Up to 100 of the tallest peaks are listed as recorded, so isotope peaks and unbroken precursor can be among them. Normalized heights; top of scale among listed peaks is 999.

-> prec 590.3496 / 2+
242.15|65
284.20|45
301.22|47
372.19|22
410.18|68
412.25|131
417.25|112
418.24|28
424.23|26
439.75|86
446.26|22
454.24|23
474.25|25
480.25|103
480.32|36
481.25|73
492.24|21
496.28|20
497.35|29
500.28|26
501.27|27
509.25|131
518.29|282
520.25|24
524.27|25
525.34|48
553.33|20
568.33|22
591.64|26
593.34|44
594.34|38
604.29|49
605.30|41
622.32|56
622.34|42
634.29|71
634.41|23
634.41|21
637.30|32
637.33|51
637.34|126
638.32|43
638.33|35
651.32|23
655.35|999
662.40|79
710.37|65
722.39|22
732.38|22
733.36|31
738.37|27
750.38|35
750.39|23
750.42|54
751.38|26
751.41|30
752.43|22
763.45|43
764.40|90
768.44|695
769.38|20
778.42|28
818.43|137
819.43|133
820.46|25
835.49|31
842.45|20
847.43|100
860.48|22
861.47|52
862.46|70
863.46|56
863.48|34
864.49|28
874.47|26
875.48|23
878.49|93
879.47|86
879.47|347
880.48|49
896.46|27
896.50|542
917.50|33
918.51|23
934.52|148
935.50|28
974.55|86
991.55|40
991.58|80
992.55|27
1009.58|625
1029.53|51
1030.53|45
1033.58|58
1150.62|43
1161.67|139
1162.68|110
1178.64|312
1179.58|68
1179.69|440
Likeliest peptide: GIIQIHTGNVK
Est. probability: 0.99
Runners-up: -
Calculated monoisotopic mass: 1178.6772 Da
Matched intensity: 57%
Cleavages seen: 8 of 10
Precursor neutral mass: 1178.685 Da
What each peak is: 417.25 -> y4 | 518.29 -> y5 | 655.35 -> y6 | 768.44 -> y7 | 896.50 -> y8 | 1009.58 -> y9 | 284.20 -> b3 | 412.25 -> b4 | 525.34 -> b5 | 662.40 -> b6 | 763.45 -> b7 | 934.52 -> b9 | 1033.58 -> b10 | 500.28 -> y5-H2O | 501.27 -> y5-NH3 | 637.34 -> y6-H2O | 638.32 -> y6-NH3 | 750.42 -> y7-H2O | 751.41 -> y7-NH3 | 878.49 -> y8-H2O | 879.47 -> y8-NH3 | 439.75 -> y8-H2O++ | 991.58 -> y9-H2O | 553.33 -> y10-NH3++ | 497.35 -> a5 | 634.41 -> a6 | 1179.69 -> prec | 372.19 -> internal TGNV | 410.18 -> internal HTGN

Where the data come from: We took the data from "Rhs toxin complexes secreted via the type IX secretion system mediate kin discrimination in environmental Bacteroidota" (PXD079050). The specimen is from Chryseobacterium nematophagum. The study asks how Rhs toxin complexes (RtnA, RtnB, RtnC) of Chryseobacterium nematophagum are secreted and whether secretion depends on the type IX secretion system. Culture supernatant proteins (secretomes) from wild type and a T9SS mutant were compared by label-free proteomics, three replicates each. Sample details: material: culture supernatant (secreted proteins); time: overnight culture; extract: TCA precipitation. Protease for the digest: trypsin. Measurements were performed with timsTOF HT as the instrument.